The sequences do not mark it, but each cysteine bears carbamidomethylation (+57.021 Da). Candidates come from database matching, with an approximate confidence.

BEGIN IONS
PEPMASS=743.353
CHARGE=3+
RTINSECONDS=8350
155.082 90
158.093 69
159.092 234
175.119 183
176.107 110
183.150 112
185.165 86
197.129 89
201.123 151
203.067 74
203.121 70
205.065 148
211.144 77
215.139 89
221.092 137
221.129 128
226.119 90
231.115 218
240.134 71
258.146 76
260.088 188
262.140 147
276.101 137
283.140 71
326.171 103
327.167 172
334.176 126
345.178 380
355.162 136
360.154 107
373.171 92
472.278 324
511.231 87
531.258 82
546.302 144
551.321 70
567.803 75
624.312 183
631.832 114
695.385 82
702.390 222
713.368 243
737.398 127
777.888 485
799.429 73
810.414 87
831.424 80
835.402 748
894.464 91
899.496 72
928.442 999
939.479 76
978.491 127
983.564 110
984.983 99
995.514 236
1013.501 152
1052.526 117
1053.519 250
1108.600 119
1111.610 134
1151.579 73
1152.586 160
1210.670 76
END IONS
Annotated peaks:
158.093  y1-17
159.092  imm W
175.119  y1
203.067  b2
260.088  b3
345.178  a4
355.162  b4-18
373.171  b4
546.302  y6
567.803  y11(2+)
631.832  y12(2+)
702.390  y8
713.368  y13(2+)
777.888  y14(2+)
835.402  y15(2+)
928.442  y16(2+)
984.983  y17(2+)
1013.501  y18(2+)
Sequences that fit: {"SN(deam)GLWDEYQRFEGVSGVAGR": 0.98}
Modified residues: deamidation on N2; Elemental formula: C97H142N28O33; Calculated monoisotopic mass: 2227.0294 Da; Share of listed intensity explained: 46%; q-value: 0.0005; Neutral mass: 2227.037 Da

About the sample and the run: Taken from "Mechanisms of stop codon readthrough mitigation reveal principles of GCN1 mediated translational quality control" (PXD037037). Organisms in this study: Caenorhabditis elegans and Homo sapiens. Protease: trypsin. Recorded with HCD fragmentation (instrument: Q Exactive HF).